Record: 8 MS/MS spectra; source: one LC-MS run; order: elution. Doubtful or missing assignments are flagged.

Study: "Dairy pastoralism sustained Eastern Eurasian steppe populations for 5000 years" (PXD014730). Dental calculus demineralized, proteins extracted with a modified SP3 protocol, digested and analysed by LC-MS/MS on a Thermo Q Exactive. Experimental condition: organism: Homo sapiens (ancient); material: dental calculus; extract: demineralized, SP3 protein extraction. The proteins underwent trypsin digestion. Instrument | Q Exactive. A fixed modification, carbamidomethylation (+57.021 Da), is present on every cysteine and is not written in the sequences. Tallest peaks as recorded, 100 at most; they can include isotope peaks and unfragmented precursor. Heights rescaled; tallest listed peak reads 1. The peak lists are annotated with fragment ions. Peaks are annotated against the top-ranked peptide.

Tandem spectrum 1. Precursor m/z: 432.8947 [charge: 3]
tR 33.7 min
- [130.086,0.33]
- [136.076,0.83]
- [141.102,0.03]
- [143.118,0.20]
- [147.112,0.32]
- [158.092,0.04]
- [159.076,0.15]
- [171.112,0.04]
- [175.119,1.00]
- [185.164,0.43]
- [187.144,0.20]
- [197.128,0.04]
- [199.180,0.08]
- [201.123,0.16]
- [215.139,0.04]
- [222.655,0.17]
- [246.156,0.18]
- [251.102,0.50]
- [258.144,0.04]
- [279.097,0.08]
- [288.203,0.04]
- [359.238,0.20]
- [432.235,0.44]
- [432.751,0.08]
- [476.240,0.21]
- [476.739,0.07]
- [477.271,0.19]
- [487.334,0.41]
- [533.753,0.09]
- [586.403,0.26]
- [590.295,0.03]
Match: none found

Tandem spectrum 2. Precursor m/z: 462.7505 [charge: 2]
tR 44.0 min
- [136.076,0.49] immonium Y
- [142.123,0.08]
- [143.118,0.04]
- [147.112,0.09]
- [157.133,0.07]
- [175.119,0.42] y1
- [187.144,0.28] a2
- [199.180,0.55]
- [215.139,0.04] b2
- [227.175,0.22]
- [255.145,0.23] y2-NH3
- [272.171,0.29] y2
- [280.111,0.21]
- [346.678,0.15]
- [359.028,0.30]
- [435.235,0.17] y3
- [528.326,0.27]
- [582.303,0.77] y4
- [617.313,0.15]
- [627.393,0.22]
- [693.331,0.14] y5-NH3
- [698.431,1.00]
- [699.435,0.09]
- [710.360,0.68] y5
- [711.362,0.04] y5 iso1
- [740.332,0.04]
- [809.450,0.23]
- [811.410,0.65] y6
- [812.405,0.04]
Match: ITQFYPR, confident

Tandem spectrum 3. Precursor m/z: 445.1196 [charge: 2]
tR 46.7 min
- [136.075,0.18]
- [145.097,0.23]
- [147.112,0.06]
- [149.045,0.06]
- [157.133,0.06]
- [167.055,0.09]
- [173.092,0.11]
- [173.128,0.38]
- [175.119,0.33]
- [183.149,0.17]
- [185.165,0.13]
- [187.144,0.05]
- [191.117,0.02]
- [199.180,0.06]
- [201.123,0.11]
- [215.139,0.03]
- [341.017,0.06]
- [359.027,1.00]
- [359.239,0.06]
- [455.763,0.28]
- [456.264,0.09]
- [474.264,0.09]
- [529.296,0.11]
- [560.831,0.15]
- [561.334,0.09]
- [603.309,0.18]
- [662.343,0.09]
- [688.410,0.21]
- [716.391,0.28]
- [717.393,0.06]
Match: no reliable match

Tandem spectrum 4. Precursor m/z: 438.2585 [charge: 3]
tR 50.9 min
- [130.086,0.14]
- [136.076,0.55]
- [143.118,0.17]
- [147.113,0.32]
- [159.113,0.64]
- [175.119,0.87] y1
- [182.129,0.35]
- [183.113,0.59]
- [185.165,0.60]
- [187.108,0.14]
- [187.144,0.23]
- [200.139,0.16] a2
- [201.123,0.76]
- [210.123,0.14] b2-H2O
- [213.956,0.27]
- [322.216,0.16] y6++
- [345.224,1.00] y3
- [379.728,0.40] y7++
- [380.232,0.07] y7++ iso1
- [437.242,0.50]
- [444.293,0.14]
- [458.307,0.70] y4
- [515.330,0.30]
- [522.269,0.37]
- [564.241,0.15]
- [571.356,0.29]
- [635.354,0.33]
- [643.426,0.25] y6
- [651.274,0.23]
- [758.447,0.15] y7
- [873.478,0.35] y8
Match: QVLVDDGKLGLR, confident

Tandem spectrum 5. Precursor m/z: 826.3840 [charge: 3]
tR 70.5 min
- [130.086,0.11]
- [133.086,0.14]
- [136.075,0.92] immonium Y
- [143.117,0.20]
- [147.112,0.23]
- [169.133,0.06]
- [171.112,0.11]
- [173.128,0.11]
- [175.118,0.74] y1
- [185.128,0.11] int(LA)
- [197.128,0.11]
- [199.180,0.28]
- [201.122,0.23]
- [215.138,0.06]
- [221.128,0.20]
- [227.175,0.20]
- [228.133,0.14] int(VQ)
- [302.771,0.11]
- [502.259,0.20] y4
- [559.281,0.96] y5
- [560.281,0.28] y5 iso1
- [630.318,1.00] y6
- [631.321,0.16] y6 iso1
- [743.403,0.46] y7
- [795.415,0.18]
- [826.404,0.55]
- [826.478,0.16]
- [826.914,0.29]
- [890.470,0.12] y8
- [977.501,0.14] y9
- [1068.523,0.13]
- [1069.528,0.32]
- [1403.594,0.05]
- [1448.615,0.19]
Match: FVQANYTPYDGDESFLAGPTER, fairly confident

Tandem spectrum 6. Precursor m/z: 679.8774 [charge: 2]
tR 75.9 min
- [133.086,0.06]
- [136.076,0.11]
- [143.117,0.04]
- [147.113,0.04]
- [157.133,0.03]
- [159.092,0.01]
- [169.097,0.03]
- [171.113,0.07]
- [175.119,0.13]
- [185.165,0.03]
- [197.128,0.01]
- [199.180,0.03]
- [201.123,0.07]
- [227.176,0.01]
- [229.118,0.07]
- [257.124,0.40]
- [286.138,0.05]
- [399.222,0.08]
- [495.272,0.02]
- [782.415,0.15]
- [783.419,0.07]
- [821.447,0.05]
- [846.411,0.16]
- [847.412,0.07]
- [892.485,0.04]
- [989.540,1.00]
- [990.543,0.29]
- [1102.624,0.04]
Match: unassigned

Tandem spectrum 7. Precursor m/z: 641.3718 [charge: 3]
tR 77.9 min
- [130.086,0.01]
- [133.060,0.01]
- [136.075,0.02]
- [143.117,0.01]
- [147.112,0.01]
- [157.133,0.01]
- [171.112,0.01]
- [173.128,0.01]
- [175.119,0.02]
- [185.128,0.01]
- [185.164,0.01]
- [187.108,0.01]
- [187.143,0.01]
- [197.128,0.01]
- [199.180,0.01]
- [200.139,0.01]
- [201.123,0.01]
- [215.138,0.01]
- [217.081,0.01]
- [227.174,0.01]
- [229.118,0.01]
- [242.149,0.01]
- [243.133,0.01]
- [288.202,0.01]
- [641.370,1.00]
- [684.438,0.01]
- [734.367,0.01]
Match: unidentified

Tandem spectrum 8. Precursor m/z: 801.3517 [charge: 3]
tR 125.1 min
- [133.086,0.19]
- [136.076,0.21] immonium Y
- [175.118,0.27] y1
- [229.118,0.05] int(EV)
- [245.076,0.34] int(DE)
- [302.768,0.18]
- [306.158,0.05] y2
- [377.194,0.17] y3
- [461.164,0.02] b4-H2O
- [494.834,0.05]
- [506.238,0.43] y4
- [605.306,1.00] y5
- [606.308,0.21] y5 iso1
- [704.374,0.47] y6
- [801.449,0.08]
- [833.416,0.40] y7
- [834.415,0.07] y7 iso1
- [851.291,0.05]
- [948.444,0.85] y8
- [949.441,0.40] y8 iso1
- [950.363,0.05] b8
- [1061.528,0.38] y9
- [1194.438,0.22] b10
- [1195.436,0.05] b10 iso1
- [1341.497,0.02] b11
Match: EGYEQDEVDEFLDEVVEAMR, confident